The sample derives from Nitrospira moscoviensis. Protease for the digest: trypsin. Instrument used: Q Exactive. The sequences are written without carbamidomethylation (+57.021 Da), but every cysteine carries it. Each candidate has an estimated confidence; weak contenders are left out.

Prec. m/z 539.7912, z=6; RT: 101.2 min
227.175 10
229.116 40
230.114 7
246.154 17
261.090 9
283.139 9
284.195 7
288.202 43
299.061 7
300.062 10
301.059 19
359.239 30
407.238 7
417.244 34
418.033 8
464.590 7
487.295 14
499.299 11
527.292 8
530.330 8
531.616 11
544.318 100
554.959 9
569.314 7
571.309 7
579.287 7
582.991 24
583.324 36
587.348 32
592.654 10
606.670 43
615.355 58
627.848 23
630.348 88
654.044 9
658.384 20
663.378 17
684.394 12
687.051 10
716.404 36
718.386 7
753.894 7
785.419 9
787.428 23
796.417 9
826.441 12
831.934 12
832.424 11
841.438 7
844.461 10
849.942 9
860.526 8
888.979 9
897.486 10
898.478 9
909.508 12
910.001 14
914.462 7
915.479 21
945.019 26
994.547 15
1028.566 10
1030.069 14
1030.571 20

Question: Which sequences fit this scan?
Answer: ILGVHIVGAHAADLIHEAAVAMEAGATAGQLAR (0.99)

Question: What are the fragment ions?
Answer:
- 227.175: b2
- 229.116: int DL
- 230.114: int GAT
- 246.154: y2
- 261.090: int ME
- 284.195: b3
- 359.239: y3
- 407.238: int LGVH
- 487.295: y4
- 499.299: b10 2+
- 527.292: y5-NH3
- 544.318: y5
- 579.287: y12-H2O 2+
- 582.991: b17 3+
- 583.324: b17 3+ isotope
- 606.670: b18 3+
- 615.355: y6
- 627.848: b13 2+
- 630.348: b19 3+
- 663.378: b20 3+
- 684.394: b14 2+
- 687.051: b21 3+
- 716.404: y7
- 844.461: y9
- 860.526: b9
- 898.478: y10-NH3
- 909.508: b18 2+
- 945.019: b19 2+
- 994.547: b20 2+
- 1030.069: b21 2+
- 1030.571: b21 2+ isotope

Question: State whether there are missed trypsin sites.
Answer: Count: 0.

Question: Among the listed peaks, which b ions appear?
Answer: b2, b3, b9, b10, b13, b14, b17, b18, b19, b20 and b21.